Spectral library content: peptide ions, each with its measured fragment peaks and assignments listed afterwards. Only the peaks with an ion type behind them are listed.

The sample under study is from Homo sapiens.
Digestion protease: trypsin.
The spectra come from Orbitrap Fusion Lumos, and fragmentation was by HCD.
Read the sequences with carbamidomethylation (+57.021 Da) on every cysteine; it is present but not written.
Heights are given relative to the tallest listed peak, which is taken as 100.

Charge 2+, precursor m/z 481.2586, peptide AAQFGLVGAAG
101.071,24 <imm. Q>;
115.086,14 <a2>;
120.081,33 <imm. F>;
129.066,12 <y2-18>;
143.081,28 <b2>;
147.076,100 <y2>;
200.103,24 <y3-18>;
228.134,21 <int(VGA)>;
271.140,25 <b3>;
275.135,16 <y4>;
299.171,19 <int(VGAA)>;
318.181,14 <int(FGL)>;
374.204,21 <y5>;
446.240,11 <int(QFGL)>;
475.230,14 <b5>;
588.314,38 <b6>;
687.382,14 <b7>;
726.393,11 <b8-18>;
727.382,12 <b8-17>;
744.404,61 <b8>;
797.430,11 <b9-18>;
815.441,23 <b9>
Match confidence: 0.99

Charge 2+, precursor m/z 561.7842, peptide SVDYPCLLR
136.076,17 <imm. Y>;
159.113,88 <a2>;
175.119,12 <y1>;
187.108,32 <b2>;
199.181,6 <int(LL-28)>;
227.175,7 <int(LL)>;
302.135,42 <b3>;
329.689,18 <y5^2>;
641.346,4 <y5-17>;
658.371,100 <y5>;
821.435,41 <y6>;
936.461,88 <y7>
Match confidence: 0.98

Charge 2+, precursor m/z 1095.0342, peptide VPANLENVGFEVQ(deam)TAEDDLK
396.224,21 <int(PANL)>;
525.266,19 <int(PANLE)>;
690.327,17 <y6>;
791.380,17 <y7>;
920.422,28 <y8>;
1019.486,18 <y9>;
1045.502,18 <y19^2>;
1086.525,20 <precursor-17^2>;
1148.529,30 <y10>;
1295.605,25 <y11>;
1352.619,100 <y12>;
1451.680,27 <y13>;
1565.730,26 <y14>;
1694.769,34 <y15>;
1807.842,23 <y16>
Match confidence: 0.99